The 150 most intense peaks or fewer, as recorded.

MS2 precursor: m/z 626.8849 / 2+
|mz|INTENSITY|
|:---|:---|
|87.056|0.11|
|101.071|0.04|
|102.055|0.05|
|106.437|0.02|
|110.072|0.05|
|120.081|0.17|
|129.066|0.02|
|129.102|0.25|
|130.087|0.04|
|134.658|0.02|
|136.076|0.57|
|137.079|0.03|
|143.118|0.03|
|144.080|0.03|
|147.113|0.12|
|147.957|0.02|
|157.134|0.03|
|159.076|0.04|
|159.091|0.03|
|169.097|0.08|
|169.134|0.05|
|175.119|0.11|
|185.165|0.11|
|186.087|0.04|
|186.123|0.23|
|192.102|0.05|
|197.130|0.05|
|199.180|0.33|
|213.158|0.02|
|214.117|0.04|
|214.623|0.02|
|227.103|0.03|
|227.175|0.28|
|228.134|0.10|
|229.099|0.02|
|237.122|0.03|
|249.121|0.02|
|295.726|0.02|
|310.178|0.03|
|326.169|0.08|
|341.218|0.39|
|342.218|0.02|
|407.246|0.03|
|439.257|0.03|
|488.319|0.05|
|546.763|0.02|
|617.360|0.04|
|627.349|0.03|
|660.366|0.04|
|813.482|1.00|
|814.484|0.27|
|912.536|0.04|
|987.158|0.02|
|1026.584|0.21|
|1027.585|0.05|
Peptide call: ILNVPVEIVTR
Probability correct: 99%
Alternatives: nothing close
Modifications: none
Error: +0.1 ppm
Share of listed intensity explained: 65%
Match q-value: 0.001
Precursor neutral mass: 1251.755 Da
Order taken from the database: P5-V6, I8-T10
Identified fragments: [(87.056, "immonium N"), (102.055, "immonium E"), (169.134, "internal-VP-CO"), (175.119, "y_1"), (185.165, "internal-IV-CO"), (186.123, "internal-NV-CO"), (197.130, "internal-VP"), (199.180, "a_2"), (213.158, "internal-IV"), (214.117, "internal-NV"), (227.175, "b_2"), (228.134, "internal-LN"), (326.169, "internal-PVE"), (341.218, "b_3"), (342.218, "b_3 isotope"), (407.246, "y_7++"), (439.257, "internal-PVEI"), (488.319, "y_4"), (617.360, "y_5"), (813.482, "y_7"), (814.484, "y_7 isotope"), (1026.584, "y_9"), (1027.585, "y_9 isotope")]

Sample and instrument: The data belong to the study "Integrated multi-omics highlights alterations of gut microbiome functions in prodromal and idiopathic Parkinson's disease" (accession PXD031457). Recorded for this sample: organism: human gut metagenome; material: feces. The digesting enzyme was trypsin. These spectra were measured on Q Exactive HF.